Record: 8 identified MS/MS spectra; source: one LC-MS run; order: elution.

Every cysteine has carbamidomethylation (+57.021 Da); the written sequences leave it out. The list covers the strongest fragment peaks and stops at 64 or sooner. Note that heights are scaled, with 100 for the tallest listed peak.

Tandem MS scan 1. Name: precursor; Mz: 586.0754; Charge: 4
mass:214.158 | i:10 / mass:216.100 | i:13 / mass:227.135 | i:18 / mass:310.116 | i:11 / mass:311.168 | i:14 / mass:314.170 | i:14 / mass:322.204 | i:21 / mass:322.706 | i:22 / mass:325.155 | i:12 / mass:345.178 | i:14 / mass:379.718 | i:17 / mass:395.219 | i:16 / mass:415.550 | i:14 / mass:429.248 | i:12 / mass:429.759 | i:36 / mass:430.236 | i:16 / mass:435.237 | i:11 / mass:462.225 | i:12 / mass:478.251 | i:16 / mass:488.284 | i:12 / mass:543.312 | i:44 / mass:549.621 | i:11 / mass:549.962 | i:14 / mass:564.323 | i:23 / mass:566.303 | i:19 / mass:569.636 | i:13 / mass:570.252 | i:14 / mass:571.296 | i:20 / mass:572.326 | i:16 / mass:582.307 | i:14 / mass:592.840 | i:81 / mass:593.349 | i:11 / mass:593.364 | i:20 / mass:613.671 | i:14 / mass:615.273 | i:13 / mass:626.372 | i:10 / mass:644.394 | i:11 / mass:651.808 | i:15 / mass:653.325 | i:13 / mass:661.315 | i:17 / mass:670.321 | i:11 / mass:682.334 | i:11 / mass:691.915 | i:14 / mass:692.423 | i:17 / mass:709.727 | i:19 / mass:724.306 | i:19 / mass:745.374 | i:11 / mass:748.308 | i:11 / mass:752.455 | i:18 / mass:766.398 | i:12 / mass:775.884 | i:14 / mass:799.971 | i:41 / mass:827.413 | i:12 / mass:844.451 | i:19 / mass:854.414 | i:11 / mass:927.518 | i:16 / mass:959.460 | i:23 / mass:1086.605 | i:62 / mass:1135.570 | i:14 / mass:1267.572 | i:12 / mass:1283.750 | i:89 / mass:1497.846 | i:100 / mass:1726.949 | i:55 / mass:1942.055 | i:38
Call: IVSTSQEVDVVVLDVDPSKRR (0.99)
Error: +3.2 ppm; Backbone bonds with an ion: 10 of 20; From protein: 30S ribosomal protein S1 (CCNA_03702, A0A0H3CCW5); Location: 331-351; Observed mass: 2340.272 Da; Order not shown by the fragments: I1-S5, Q6-E7, L13-D14, P17-R21
Peak labels: y13 (1497.85), y11 (1283.75), y10^2 (592.84), y9^2 (543.31), b9 (959.46), y5^2 (322.20), b8 (844.45), y6^2 (379.72), y16^2 (927.52), y8-NH3^2 (478.25), VDV internal (314.17), y12^2 (691.92), y7^2 (429.25), b8-NH3 (827.41), b7 (745.37), y5-NH3 (626.37)

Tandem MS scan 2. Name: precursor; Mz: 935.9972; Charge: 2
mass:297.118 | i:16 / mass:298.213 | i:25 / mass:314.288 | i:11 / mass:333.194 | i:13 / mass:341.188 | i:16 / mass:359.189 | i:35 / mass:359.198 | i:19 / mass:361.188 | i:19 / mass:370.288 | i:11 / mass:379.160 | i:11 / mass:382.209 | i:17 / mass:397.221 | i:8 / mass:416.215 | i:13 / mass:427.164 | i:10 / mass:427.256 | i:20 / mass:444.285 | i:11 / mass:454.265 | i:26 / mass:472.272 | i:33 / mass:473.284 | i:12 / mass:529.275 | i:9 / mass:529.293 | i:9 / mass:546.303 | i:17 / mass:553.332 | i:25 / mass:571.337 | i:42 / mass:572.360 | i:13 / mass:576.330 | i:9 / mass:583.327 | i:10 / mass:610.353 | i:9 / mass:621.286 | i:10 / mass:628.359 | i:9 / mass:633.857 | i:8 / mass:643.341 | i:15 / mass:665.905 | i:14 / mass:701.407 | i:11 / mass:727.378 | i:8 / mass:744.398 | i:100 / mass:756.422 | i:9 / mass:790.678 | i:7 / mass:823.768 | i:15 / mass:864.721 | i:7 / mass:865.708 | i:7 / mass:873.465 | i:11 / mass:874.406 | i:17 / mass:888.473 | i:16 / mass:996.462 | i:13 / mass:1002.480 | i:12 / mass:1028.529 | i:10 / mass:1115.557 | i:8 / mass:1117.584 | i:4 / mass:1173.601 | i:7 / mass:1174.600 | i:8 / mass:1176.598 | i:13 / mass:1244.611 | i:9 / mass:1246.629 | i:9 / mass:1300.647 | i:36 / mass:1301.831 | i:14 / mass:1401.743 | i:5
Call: SSLIAVGAGLEEPTSGQVR (0.90)
Error: +0.1 ppm; Backbone bonds with an ion: 7 of 18; From protein: ABC transporter ATP-binding protein (CCNA_01835, A0A0H3CAF2); Location: 54-72; Observed mass: 1869.980 Da; Order not shown by the fragments: S1-A5, A8-G9, P13-T14, S15-R19
Peak labels: y7 (744.40), b6 (571.34), y13 (1300.65), b5 (472.27), b5-H2O (454.27), b6-H2O (553.33), LIA internal (298.21), y5 (546.30), y9 (1002.48), b9 (756.42), b7 (628.36), y5-NH3 (529.28), b7-H2O (610.35), y7-NH3 (727.38), y10 (1115.56)

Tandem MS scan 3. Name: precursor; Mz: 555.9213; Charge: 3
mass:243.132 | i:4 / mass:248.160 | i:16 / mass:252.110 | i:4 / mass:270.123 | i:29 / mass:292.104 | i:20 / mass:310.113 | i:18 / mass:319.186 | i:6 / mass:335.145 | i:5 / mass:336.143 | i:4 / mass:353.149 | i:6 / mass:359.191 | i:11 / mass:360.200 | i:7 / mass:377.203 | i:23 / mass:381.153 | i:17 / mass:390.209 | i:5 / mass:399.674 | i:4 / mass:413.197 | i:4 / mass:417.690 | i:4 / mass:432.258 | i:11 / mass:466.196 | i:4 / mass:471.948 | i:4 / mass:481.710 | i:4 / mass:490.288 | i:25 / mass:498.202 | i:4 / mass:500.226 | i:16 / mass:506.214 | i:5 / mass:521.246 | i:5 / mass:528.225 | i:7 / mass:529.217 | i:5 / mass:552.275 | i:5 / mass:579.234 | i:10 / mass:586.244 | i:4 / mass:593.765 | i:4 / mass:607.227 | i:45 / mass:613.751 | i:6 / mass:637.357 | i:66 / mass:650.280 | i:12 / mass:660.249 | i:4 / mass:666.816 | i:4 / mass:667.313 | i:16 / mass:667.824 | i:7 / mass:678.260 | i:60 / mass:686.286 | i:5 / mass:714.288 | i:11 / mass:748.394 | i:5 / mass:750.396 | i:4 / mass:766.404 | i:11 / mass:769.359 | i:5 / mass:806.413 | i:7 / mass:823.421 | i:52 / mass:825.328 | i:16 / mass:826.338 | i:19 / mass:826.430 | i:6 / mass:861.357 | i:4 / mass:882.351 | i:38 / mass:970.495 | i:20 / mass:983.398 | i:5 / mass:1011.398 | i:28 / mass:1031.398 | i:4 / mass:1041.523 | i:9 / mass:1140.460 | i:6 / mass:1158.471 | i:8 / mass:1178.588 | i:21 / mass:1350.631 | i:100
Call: EWGDHAFGEFLETK (0.99)
Error: -3.0 ppm; Backbone bonds with an ion: 10 of 13; From protein: Aldehyde dehydrogenase (CCNA_00424, A0A0H3C6U9); Location: 454-467; Observed mass: 1664.742 Da; Order not shown by the fragments: E1-W2, G3-D4, T13-K14
Peak labels: y12 (1350.63), y5 (637.36), b6-H2O (678.26), y7 (823.42), b5-H2O (607.23), b8-H2O (882.35), b9-H2O (1011.40), y4 (490.29), y3 (377.20), y10 (1178.59), y8 (970.50), GDH internal (310.11), GDHA internal (381.15), b7-H2O (825.33), y2 (248.16), y12-NH3^2 (667.31), y6 (766.40), y3-H2O (359.19), y9 (1041.52), b10-H2O (1158.47), y5^2 (319.19), y6-H2O (748.39), y12-H2O^2 (666.82), LE internal (243.13), HAFG internal (413.20)

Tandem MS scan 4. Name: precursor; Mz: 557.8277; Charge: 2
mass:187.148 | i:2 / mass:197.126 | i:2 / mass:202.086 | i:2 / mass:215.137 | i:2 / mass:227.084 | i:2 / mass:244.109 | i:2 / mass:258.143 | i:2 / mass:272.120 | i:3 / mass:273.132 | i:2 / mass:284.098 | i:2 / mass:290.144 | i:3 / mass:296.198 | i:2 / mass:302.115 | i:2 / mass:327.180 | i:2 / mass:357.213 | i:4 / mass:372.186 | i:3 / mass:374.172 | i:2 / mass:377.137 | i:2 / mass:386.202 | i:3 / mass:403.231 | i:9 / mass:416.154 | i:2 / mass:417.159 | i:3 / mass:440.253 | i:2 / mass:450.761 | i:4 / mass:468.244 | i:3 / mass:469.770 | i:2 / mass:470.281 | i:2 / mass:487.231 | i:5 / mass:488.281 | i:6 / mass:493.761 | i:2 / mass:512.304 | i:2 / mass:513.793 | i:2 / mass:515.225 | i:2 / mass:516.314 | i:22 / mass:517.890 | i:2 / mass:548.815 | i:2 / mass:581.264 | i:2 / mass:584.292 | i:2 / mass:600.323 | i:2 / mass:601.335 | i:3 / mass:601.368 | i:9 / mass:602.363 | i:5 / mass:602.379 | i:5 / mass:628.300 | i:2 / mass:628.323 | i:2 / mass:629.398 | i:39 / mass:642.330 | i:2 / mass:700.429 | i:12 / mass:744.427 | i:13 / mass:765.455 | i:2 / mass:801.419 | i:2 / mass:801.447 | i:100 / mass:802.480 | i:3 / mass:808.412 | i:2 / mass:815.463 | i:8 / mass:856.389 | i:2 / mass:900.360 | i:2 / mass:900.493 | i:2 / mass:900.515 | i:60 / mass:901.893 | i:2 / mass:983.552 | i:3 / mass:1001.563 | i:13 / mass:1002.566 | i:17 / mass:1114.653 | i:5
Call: ITVGDIIIDR (0.99)
Error: +1.3 ppm; Backbone bonds with an ion: 8 of 9; From protein: Phosphate regulon transcriptional regulatory protein PhoB (phoB, A0A0H3C4Z4); Location: 132-141; Observed mass: 1113.641 Da; Order not shown by the fragments: D9-R10
Peak labels: y7 (801.45), y8 (900.52), y5 (629.40), y4 (516.31), y9+i (1002.57), y9 (1001.56), y6 (744.43), y3 (403.23), parent (1114.65), y8^2 (450.76), y2 (290.14), b5-H2O (468.24), y3-NH3 (386.20), y9-H2O (983.55), TVG internal (258.14), b2-H2O (197.13), b2 (215.14), b3-H2O (296.20)
Looks chimeric with: GGWDVLVVDR (2+), giving b4 (416.15), y4 (488.28), b5 (515.23), y5 (601.37), y7 (815.46)

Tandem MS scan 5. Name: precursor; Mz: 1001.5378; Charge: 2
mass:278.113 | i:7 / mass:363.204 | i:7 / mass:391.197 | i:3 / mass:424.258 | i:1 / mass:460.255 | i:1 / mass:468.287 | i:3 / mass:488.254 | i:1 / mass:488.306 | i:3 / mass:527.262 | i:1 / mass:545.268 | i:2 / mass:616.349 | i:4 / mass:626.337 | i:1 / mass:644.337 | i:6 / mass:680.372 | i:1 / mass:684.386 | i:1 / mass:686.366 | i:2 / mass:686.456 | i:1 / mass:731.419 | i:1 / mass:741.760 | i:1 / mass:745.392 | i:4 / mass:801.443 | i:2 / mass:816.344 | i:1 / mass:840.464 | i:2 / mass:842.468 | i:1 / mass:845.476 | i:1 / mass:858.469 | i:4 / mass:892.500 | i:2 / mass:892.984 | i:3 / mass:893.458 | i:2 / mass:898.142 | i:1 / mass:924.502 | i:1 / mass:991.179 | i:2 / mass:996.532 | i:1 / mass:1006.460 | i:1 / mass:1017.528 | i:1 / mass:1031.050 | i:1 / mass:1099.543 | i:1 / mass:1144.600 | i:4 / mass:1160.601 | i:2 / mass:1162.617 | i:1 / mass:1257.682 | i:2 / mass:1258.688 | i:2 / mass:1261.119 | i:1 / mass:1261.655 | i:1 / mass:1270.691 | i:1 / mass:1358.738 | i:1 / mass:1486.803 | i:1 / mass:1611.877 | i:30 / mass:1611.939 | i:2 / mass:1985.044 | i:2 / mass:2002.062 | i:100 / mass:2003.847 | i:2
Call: GYGLPGVTIGASQANGALDLK (0.90)
Error: +4.0 ppm; Backbone bonds with an ion: 9 of 20; From protein: PF03932 family protein CutC (cutC, B8GZC1); Location: 87-107; Observed mass: 2001.061 Da; Order not shown by the fragments: G1-G3, G10-Q13, A14-A17, L18-K21
Peak labels: parent (2002.06), y17 (1611.88), a4 (363.20), b3 (278.11), b7 (644.34), a7 (616.35), b8 (745.39), b9 (858.47), y12 (1144.60), y4 (488.31), b4 (391.20), y13+i (1258.69), y8 (801.44), b9-H2O (840.46), y13 (1257.68), b6 (545.27), b5 (488.25), a5 (460.26), b7-H2O (626.34), b6-H2O (527.26), y14 (1358.74)

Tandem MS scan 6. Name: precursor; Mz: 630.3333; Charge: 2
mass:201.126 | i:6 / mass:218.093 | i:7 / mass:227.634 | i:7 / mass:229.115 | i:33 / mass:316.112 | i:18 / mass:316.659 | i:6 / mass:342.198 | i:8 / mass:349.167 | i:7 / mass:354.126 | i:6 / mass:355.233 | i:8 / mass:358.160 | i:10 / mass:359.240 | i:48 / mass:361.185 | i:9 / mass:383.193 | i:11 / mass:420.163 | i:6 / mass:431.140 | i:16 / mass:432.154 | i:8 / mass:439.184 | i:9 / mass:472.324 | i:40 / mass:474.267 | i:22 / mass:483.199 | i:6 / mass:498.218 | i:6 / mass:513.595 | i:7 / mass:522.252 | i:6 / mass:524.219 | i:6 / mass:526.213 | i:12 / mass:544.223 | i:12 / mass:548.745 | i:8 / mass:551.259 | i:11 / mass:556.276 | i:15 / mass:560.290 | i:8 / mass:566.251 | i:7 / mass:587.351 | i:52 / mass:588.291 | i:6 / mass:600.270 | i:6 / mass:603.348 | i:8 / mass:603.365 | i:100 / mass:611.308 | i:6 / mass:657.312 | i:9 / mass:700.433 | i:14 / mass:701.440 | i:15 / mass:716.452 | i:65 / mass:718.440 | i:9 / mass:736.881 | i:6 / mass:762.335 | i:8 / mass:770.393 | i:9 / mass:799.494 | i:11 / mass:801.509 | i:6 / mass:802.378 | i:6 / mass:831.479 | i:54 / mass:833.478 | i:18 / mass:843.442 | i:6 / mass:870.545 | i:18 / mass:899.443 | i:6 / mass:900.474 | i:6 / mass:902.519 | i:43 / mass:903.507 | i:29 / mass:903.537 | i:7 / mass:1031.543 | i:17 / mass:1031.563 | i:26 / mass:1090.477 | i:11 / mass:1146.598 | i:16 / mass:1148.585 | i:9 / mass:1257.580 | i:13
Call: LDEADIMIALR (0.99)
Error: -5.6 ppm; Backbone bonds with an ion: 8 of 10; From protein: GT1 family glyscosyl transferase (CCNA_01055, A0A0H3C5D1); Location: 285-295; Observed mass: 1258.652 Da; Order not shown by the fragments: A9-R11
Peak labels: y5 (603.37), y6 (716.45), y7 (831.48), y3 (359.24), y8 (902.52), y4 (472.32), b2 (229.12), y9 (1031.56), DEA internal (316.11), y10 (1146.60), DEAD internal (431.14), b5-H2O (526.21), b5 (544.22), b3 (358.16), b6 (657.31), a2 (201.13)
Looks chimeric with: NMVTGASTADAAVILIDAR (3+), giving y3 (361.19), y4 (474.27), y5 (587.35), y6 (700.43), y8 (870.55)

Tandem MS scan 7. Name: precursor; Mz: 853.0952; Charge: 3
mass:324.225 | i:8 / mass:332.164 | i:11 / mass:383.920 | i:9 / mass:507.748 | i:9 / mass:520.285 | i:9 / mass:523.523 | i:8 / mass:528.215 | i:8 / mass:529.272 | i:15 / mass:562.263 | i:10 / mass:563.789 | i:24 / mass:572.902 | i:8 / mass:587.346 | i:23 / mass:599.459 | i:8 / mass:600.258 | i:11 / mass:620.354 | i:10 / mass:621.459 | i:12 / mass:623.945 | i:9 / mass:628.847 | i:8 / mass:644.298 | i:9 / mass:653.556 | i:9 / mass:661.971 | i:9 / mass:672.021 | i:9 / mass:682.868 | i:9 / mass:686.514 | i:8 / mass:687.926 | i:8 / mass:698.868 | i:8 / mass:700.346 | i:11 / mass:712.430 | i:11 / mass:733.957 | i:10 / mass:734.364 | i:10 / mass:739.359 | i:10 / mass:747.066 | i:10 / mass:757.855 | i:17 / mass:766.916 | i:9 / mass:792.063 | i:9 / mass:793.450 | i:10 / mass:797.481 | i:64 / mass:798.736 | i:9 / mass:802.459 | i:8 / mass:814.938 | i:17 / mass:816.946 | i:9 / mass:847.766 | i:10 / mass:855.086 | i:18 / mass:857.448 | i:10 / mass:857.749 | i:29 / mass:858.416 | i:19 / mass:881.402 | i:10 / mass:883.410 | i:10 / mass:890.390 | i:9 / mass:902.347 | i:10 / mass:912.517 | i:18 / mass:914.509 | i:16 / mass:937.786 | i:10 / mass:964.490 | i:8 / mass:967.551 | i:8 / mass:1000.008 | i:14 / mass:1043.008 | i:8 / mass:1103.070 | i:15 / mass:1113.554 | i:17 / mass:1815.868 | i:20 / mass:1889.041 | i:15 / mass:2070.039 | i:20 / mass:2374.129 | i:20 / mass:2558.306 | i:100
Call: AIM[Oxidation]PVHLYGQICDMDPILEVAR (0.90)
Error: +3.9 ppm; Backbone bonds with an ion: 7 of 21; From protein: GDP-perosamine synthase (per, Q9A9H3); Location: 127-148; Observed mass: 2556.264 Da; Order not shown by the fragments: A1-M3, P4-Q10, I11-C12, P16-I17, L18-R22
Peak labels: y7 (797.48), b10^2 (563.79), y5 (587.35), y8 (912.52), b13^2 (757.86), y19^2 (1113.55), b3 (332.16), b12^2 (700.35), PIL internal (324.23)

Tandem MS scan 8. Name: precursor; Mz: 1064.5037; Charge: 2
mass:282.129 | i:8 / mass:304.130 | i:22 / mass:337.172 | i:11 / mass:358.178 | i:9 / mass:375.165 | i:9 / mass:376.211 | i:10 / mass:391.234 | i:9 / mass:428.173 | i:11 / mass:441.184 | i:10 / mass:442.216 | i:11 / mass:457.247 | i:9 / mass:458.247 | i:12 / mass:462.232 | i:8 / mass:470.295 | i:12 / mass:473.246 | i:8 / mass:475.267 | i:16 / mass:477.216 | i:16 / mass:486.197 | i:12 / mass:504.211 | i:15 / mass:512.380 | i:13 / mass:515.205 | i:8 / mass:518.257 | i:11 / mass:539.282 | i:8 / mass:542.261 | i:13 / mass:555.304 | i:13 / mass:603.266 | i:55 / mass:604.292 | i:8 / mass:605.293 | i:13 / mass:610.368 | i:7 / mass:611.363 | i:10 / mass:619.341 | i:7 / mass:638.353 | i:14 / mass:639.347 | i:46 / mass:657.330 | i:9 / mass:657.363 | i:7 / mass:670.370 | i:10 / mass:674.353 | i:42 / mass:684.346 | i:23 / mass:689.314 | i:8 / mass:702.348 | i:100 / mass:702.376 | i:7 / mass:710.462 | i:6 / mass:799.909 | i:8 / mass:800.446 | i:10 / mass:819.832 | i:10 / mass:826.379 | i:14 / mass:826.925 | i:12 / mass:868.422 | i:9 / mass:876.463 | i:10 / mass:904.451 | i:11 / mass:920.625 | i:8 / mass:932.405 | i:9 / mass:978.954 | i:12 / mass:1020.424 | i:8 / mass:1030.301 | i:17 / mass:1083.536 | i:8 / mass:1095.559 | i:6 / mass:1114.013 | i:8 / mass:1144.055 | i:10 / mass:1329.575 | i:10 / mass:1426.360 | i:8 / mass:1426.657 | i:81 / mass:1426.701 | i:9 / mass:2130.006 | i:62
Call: M[Oxidation]GVAEVVPMDTDLDFTFPK (0.90)
Error: +1.1 ppm; Backbone bonds with an ion: 7 of 18; From protein: Phosphomannomutase/phosphoglucomutase (CCNA_02347, A0A0H3CAF5); Location: 211-229; Observed mass: 2126.993 Da; Order not shown by the fragments: M1-V3, P8-D10, T11-D14, F15-T16, F17-K19
Peak labels: b7 (702.35), y12 (1426.66), y5 (639.35), a7 (674.35), b7-H2O (684.35), b3 (304.13), b5 (504.21), b7-CH4SO (638.35), y9^2 (542.26), b5-H2O (486.20), b4 (375.17), y3 (391.23), y15-H2O^2 (868.42), b6-CH4SO (539.28), y9 (1083.54)

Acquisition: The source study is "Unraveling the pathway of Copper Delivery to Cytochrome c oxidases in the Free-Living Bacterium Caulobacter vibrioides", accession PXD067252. Sample from Caulobacter vibrioides NA1000. The proteins underwent trypsin digestion. Instrument | timsTOF Pro.